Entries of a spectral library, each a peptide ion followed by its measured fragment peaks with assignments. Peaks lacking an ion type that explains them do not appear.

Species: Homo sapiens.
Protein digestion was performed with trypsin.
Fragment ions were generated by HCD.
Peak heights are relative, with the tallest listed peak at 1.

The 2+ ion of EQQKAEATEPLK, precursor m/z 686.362
- 101.07=0.054 = immonium Q
- 102.06=0.047 = a1+
- 129.10=0.205 = y1-H2O+
- 130.09=0.063 = y1-NH3+
- 147.11=0.163 = y1+
- 211.14=0.047 = internal-PL
- 240.10=0.213 = b2-H2O+
- 258.11=0.120 = b2+
- 260.20=0.062 = y2+
- 357.25=0.422 = y3+
- 368.16=0.128 = b3-H2O+
- 386.17=0.056 = b3+
- 493.78=0.029 = y9++
- 548.80=0.090 = y10-H2O++
- 549.30=0.110 = y10-NH3++
- 557.81=0.078 = y10++
- 567.29=0.058 = b5-H2O+
- 585.30=0.025 = b5+
- 587.34=0.050 = y5+
- 612.84=0.069 = y11-H2O++
- 613.33=0.048 = y11-NH3++
- 658.37=0.095 = y6+
- 677.35=1.000 = precursor-H2O++
- 696.33=0.026 = b6-H2O+
- 787.42=0.192 = y7+
- 858.46=0.403 = y8+
- 986.54=0.203 = y9+
- 997.44=0.091 = b9-H2O+
- 1015.46=0.102 = b9+
- 1097.59=0.029 = y10-NH3+
- 1114.62=0.130 = y10+
Confidence: 99%